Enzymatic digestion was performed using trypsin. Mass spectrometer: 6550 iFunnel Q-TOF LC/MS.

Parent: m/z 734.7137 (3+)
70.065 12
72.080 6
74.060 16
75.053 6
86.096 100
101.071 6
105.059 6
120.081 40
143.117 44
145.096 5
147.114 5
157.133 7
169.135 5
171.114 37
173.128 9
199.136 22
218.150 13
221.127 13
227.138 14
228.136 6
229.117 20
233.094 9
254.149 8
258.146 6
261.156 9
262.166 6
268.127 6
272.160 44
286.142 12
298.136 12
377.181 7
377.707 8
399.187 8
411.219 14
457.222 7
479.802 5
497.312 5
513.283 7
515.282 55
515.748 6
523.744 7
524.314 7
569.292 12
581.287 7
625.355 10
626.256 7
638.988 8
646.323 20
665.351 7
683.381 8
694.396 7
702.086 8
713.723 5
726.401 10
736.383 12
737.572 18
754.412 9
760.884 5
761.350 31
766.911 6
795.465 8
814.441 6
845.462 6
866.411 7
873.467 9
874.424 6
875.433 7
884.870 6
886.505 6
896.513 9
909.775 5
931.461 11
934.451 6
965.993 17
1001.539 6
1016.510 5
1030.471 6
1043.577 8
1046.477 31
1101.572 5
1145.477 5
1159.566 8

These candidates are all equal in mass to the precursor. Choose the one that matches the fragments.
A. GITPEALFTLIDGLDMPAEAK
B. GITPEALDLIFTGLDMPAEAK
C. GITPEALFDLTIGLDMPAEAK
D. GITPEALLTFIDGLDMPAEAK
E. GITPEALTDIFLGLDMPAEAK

D, peptide GITPEALLTFIDGLDMPAEAK. Matched b and y ions: 19 for A, 15 for B, 15 for C, 21 for D and 15 for E.

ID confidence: very strong, 99%
Explained peaks:
mz,ion
147.11,y1+
74.06,y1++
218.15,y2+
515.28,y5+
258.15,y5++
646.32,y6+
761.35,y7+
874.42,y8+
931.46,y9+
1046.48,y10+
523.74,y10++
1159.57,y11+
760.88,y14++
965.99,y18++
1016.51,y19++
171.11,b2+
272.16,b3+
569.29,b6+
795.47,b8+
896.51,b9+
1043.58,b10+
457.22,y9-H2O++
254.15,b3-H2O+
143.12,a2+
1101.57,precursor++
229.12,int. ID
399.19,int. TPEA
625.36,int. PEALLT
70.07,Imm-P
86.10,Imm-L/I
120.08,Imm-F